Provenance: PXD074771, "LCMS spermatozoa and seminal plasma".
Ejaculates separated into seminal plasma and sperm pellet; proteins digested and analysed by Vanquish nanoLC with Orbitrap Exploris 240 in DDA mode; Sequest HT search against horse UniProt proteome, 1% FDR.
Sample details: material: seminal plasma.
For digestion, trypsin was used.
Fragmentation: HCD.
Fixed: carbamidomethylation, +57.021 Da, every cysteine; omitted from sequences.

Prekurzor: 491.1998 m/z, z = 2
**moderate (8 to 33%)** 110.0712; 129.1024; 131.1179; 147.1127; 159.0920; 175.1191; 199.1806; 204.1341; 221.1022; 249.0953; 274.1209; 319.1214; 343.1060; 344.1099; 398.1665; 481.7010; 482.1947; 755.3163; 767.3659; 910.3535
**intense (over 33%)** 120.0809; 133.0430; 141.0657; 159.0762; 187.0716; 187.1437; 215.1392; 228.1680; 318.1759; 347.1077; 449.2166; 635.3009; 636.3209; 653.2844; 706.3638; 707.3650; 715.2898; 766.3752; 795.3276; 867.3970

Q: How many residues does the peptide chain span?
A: Residues: 8.

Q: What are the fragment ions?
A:
- y1-H2O, 129.1024
- C(cam) immonium, 133.0430
- y1, 147.1127
- a2, 159.0762
- W immonium, 159.0920
- b2, 187.0716
- y2, 204.1341
- y3, 318.1759
- y6++, 398.1665
- y4, 449.2166
- precursor-H2O++, 482.1947
- y5, 635.3009
- y6, 795.3276
- y7, 910.3535

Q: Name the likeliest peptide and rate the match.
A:
- ADCWMNGK, probability 0.99